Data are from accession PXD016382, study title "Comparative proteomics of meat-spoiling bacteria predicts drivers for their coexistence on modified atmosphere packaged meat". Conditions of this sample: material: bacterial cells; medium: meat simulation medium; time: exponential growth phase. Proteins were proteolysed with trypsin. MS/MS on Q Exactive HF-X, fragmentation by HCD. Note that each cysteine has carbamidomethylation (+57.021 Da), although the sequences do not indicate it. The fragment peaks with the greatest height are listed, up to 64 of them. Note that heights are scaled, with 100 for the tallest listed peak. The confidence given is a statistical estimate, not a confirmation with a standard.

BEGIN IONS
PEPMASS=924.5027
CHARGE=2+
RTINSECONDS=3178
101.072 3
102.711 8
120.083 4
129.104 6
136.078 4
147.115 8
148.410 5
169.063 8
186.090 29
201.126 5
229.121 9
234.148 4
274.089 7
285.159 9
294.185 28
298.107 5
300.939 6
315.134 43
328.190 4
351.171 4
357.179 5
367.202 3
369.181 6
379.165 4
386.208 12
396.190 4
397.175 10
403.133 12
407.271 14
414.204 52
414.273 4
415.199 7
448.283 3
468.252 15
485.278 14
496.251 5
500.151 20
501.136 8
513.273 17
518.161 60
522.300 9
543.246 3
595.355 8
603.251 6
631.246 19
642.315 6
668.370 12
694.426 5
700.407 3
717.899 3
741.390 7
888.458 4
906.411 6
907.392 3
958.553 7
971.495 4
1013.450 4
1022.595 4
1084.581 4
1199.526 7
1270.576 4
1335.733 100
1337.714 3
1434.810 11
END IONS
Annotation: 147.12 y1 +K; 234.15 y2 +S; 448.28 y4 +TI; 595.36 y5 +F; 694.43 y6 +V; 1022.60 y9 +TQV; 1335.73 y12 +PSE; 668.37 y12^2; 1434.81 y13 +V; 717.90 y13^2; 186.09 b2 +GQ; 315.13 b3 +E; 414.20 b4 +V; 513.27 b5 +V; 129.10 y1-18; 169.06 b2-17; 298.11 b3-17; 396.19 b4-18; 397.18 b4-17; 496.25 b5-17; 386.21 a4; 485.28 a5; 201.13 IS internal; 229.12 EV internal; 328.19 EVV internal; 357.18 QEV internal; 543.25 PSETQ internal; 642.32 PSETQV internal; 101.07 immonium Q; 120.08 immonium F
Peptide: GQEVVPSETQVVFTISK
Posterior probability: 99%
Monoisotopic mass: 1846.9676 Da
Explained intensity: 56%
Cleavages seen: 10 of 16
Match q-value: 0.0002
Taxon: Carnobacterium maltaromaticum
Stretches of unproven order: G1-Q2, P6-E8, T9-V11, T14-I15